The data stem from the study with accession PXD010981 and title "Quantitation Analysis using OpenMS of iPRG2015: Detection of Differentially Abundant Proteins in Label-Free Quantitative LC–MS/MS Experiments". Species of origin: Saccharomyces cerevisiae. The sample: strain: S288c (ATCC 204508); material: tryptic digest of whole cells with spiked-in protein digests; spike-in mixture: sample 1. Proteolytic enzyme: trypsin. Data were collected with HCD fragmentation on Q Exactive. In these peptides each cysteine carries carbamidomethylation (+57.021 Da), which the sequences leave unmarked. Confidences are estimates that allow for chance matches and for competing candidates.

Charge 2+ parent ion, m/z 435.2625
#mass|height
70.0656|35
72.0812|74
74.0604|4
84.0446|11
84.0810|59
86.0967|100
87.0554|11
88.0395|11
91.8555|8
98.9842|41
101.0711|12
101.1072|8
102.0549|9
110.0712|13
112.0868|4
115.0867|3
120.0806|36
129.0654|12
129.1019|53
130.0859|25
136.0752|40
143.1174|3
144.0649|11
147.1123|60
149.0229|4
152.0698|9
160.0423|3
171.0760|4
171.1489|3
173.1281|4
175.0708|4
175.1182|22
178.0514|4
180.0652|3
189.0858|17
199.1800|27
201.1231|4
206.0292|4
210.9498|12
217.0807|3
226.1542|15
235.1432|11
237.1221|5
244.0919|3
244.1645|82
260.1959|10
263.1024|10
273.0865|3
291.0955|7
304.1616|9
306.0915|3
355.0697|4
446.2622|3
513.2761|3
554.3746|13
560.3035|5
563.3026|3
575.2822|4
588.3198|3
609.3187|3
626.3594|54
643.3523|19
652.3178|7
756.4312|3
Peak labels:
| m/z | ion |
|---|---|
| 70.0656 | P immonium |
| 84.0810 | K-NH3 immonium |
| 86.0967 | L/I immonium |
| 88.0395 | D immonium |
| 101.1072 | K immonium |
| 112.0868 | R-NH3 immonium |
| 129.1019 | y1-H2O |
| 130.0859 | y1-NH3 |
| 147.1123 | y1 |
| 199.1800 | a2 |
| 226.1542 | y2-H2O |
| 244.1645 | y2 |
| 626.3594 | b6 |
| 643.3523 | y6 |
| 756.4312 | y7 |
First choice: ILAGRDPK
Confidence in the match: very likely, 95%
Mods: none | Molecular formula: C38H68N12O11 | Bond coverage: 4 of 7 | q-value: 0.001 | From protein: Vacuolar transporter chaperone complex subunit 2 (VTC2, P43585) | Observed mass: 868.510 Da | Order not fixed by the main ion series: A3-D6